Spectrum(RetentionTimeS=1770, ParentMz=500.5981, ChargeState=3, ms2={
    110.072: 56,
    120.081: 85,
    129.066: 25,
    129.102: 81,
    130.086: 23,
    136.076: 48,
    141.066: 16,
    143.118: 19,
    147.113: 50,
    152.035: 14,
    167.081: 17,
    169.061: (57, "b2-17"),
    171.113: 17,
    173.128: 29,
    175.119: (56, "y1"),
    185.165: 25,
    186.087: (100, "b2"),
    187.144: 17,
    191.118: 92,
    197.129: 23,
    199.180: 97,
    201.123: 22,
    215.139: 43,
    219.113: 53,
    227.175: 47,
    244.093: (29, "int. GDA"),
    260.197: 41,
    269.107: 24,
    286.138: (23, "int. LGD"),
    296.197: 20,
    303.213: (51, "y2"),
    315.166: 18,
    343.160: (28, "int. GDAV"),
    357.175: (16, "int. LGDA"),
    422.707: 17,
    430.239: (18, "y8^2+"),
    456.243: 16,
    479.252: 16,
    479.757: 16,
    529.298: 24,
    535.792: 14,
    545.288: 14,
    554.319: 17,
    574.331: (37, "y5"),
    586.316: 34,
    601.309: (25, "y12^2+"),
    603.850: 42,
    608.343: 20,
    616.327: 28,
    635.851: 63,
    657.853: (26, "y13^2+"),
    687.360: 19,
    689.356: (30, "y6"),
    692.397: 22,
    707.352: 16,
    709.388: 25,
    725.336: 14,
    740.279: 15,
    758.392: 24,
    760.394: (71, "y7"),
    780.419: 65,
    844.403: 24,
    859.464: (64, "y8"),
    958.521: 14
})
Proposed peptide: GQLGDAVVADGVDKR [firm]
Error: -1.0 ppm | Explained intensity: 29% | Bond coverage: 8 of 14 | Measured neutral mass: 1498.772 Da | Order taken from the database: G1-Q2, G4-V7, G11-D13

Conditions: The protein sample was treated with trypsin for digestion.